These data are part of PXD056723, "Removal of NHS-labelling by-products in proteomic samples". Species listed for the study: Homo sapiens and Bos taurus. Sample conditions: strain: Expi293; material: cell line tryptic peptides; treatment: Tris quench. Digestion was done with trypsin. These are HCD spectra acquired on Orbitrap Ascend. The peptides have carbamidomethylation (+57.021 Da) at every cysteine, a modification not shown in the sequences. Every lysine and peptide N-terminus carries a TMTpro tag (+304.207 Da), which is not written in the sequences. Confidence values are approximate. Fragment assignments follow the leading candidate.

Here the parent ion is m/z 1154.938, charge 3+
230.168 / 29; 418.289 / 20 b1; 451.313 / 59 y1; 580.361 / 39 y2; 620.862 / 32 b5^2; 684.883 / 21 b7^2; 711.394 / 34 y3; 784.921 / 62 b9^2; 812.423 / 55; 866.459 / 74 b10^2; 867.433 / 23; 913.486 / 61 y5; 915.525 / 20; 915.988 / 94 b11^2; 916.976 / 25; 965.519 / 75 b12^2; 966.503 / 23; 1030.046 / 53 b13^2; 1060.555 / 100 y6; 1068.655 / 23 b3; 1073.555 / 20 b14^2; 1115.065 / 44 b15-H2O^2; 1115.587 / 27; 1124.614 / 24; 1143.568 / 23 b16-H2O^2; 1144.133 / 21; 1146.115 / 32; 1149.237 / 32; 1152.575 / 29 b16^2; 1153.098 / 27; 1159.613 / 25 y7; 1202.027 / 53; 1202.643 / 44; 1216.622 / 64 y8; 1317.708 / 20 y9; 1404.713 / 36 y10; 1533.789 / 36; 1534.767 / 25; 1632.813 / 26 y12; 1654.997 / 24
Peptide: IKW(+31.99)GDAGAEYVVESTGVFTTMEK 0.90
Mods: dioxidation on W3; Molecular formula: C137[13C]21H247N29[15N]6O48S; Matched intensity: 67%; Bond coverage: 17 of 22; Order taken from the database: K2-W3, G4-D5, A6-G7, A8-E9